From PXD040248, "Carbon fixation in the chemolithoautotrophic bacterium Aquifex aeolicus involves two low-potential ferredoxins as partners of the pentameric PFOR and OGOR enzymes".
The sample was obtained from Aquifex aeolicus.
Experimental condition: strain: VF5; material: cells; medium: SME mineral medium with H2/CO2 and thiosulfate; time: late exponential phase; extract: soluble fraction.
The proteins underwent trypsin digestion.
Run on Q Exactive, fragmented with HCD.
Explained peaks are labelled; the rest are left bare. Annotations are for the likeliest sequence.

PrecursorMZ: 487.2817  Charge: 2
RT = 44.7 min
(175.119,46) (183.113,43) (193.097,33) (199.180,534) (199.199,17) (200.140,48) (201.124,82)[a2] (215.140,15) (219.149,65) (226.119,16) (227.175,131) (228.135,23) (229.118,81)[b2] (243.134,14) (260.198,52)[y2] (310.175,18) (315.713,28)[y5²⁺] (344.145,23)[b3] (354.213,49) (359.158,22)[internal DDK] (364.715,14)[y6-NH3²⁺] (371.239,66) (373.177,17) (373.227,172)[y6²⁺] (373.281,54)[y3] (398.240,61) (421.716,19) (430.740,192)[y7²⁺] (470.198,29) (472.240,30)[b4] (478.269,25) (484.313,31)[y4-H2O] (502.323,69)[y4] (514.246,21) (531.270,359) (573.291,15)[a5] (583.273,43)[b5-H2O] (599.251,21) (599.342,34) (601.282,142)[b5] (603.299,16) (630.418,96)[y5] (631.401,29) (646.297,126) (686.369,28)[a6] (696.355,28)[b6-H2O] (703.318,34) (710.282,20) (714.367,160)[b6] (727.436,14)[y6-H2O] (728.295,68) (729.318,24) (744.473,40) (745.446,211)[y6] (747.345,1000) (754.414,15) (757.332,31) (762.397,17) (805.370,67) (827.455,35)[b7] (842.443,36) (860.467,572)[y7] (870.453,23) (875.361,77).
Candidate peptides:
* IDDKELLK | 99%
PTMs: none | Error: -0.3 ppm | Bond coverage: 7 of 7 | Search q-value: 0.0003 | Protein: Cytochrome c peroxidase (cpx, O66533) | Residues: 21-28 | Species: Aquifex aeolicus | Observed mass: 972.549 Da | Order not shown by the fragments: none
Probable second peptide in the scan: IITDC[+57.0215]PVR, charge 2, m/z 487.26; its peaks: y1 175.119, b2 227.175, y3 371.239, y4 531.270, y5 646.297, y6 747.345